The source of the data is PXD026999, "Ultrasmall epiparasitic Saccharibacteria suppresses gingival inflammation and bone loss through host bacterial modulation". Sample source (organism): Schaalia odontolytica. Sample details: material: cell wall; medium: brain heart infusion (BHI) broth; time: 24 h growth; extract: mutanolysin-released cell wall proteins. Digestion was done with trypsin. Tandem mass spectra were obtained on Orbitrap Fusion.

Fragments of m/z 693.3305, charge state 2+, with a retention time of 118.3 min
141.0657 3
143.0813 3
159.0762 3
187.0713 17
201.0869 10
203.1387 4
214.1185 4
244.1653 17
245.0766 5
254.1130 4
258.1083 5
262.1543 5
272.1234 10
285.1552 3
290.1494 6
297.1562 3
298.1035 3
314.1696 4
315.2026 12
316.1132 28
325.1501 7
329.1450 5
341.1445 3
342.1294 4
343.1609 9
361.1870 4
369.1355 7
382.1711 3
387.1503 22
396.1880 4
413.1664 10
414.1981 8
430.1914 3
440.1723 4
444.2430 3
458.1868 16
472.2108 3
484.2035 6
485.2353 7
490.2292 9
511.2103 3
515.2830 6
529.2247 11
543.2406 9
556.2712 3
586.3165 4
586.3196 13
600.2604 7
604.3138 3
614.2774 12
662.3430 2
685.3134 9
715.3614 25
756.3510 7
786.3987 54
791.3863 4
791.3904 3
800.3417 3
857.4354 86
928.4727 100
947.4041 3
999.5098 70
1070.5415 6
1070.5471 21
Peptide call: ADEAAAAAEAAEAPK (99%)
Elemental formula: C57H92N16O24
Matched intensity: 77%
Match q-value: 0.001
Protein match: Small ribosomal subunit protein uS2 (rpsB, A0A0V8RT35)
Taxon: Schaalia odontolytica
Precursor neutral mass: 1384.646 Da
Residues whose order the peaks leave open: A1-D2, P14-K15
Fragment matches:
143.08 AA internal
159.08 a2
187.07 b2
201.09 EA internal
214.12 AAA internal
244.17 y2
245.08 DE internal
254.11 EAA-H2O internal
272.12 EAA internal
285.16 AAAA internal
298.10 b3-H2O
315.20 y3
316.11 b3
343.16 EAAA internal
387.15 b4
430.19 a5
440.17 b5-H2O
444.24 y4
458.19 b5
511.21 b6-H2O
515.28 y5
529.22 b6
586.32 y6
600.26 b7
715.36 y7
786.40 y8
800.34 b9
857.44 y9
928.47 y10
999.51 y11
1070.55 y12